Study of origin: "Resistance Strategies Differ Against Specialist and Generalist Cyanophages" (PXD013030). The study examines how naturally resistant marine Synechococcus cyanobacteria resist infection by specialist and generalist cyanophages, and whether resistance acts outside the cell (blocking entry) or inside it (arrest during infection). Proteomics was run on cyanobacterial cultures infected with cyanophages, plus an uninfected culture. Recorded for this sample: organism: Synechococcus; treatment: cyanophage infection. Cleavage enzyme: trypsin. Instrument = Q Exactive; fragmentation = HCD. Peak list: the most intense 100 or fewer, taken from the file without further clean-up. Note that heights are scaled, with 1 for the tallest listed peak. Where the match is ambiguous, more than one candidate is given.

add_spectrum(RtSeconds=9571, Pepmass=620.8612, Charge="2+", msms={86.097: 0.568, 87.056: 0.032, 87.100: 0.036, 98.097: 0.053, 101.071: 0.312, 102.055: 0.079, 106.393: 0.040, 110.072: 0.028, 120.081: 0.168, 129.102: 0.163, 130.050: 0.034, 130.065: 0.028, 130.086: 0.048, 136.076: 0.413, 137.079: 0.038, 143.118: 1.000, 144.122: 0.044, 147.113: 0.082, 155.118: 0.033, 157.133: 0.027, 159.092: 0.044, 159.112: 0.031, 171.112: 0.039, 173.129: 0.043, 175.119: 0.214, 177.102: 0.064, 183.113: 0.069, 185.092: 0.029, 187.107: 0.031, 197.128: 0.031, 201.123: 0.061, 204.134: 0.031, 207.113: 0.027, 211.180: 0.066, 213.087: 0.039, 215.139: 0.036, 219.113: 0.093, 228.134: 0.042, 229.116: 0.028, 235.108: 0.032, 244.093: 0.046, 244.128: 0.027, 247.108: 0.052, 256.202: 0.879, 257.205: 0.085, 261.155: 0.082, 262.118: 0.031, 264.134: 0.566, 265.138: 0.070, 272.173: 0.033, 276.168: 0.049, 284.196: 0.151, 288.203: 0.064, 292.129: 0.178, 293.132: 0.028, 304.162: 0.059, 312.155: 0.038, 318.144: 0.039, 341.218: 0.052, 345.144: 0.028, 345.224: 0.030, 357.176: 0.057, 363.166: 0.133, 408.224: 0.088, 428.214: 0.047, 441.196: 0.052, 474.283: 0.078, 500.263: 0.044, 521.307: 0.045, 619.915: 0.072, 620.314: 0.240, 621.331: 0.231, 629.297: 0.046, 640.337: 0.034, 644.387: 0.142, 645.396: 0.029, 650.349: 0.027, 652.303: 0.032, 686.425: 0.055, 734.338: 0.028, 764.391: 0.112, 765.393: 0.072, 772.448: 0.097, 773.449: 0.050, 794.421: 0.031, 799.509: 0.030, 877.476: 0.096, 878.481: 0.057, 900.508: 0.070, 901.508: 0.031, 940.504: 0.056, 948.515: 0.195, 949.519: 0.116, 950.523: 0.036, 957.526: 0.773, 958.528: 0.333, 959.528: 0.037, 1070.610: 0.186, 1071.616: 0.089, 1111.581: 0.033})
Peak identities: 143.118 a1, 256.202 a2, 957.526 y8, 86.097 immonium L/I, 958.528 y8 isotope, 101.071 immonium Q, 175.119 y1, 1070.610 y9, 284.196 b2, 644.387 y5, 772.448 y6, 1071.616 y9 isotope, 257.205 a2 isotope, 474.283 y3, 900.508 y7, 288.203 y2, 940.504 y8-NH3, 341.218 b3, 773.449 y6 isotope, 144.122 a1 isotope, 159.092 immonium W, 171.112 b1, 959.528 y8 2nd isotope, 87.100 immonium L/I isotope, 901.508 y7 isotope, 645.396 y5 isotope
Proposed peptides:
- [Carbamidomethyl]-LLGQQGLWIR, good, 85%
Chemical formula: C57H93N17O14
Calculated mass: 1239.7088 Da
Bond coverage: 8 of 9
Residues whose order the peaks leave open: G6-L7